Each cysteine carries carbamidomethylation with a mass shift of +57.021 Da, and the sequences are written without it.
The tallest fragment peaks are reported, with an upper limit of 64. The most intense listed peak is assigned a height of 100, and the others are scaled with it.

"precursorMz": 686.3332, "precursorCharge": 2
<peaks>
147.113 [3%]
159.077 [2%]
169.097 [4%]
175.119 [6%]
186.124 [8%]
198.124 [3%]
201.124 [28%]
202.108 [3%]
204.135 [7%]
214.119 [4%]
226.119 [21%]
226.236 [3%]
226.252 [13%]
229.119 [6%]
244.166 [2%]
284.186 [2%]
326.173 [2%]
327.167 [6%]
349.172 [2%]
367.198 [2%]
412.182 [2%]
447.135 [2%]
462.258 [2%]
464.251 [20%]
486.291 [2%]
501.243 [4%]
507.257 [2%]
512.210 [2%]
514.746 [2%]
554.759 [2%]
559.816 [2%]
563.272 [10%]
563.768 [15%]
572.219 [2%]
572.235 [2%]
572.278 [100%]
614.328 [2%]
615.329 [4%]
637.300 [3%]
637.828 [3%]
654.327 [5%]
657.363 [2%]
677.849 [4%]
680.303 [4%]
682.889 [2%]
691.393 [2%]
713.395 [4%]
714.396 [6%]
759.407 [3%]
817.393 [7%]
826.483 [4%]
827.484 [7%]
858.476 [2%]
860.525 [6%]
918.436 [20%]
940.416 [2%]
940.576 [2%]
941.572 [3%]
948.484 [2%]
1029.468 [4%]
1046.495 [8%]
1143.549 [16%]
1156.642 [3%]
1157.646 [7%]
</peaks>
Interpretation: DLPQTYW(+3.99)PYGK
Certainty: very likely
PTMs: oxidation to kynurenine on W7
Molecular formula: C65H90N14O19
Monoisotopic mass: 1370.6507 Da
Share of listed intensity explained: 69%
Cleavages seen: 9 of 10
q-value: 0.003
Assignments: 147.11 -> y(1), 204.14 -> y(2), 367.20 -> y(3), 464.25 -> y(4), 654.33 -> y(5), 817.39 -> y(6), 918.44 -> y(7), 1046.50 -> y(8), 1143.55 -> y(9), 572.28 -> y(9)++, 229.12 -> b(2), 326.17 -> b(3), 186.12 -> y(2)-H2O, 637.30 -> y(5)-NH3, 1029.47 -> y(8)-NH3, 514.75 -> y(8)-H2O++, 563.27 -> y(9)-H2O++, 563.77 -> y(9)-NH3++, 201.12 -> a(2), 198.12 -> PQ-CO internal, 226.12 -> PQ internal, 327.17 -> PQT internal, 680.30 -> PQTYW(+3.99) internal

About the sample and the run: Taxon: Arabidopsis thaliana. Conditions of this sample: strain: Col-0; genotype: wild type; material: shoot; treatment: abscisic acid (ABA); dose: 50 µM; time: 90 min; extract: phosphopeptide enrichment (HAMMOC). The proteins underwent trypsin digestion. Acquisition: HCD on Q Exactive.